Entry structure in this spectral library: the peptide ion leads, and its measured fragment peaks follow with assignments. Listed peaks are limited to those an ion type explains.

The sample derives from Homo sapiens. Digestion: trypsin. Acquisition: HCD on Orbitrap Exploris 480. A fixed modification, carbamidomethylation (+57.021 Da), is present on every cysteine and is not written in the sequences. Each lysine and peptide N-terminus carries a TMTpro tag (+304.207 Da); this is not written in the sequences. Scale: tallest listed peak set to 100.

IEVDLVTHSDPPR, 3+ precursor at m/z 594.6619
110.071 [38] H immonium
112.087 [4] R-NH3 immonium
175.119 [35] y1
185.092 [5] int(DP-CO)
211.119 [4] int(TH-CO)
213.087 [8] int(DP)
239.114 [7] int(TH)
255.145 [5] y2-NH3
272.171 [5] y2
305.214 [13] intact tag
340.125 [6] int(HSD)
351.214 [8] y3-H2O
352.198 [8] y3-NH3
369.224 [100] y3
390.304 [4] a1
418.299 [14] b1
441.173 [5] int(THSD)
547.341 [22] b2
571.284 [4] y5
646.408 [6] b3
708.343 [4] y6
761.436 [52] b4
809.391 [9] y7
874.520 [17] b5
973.589 [5] b6
P(correct): 0.99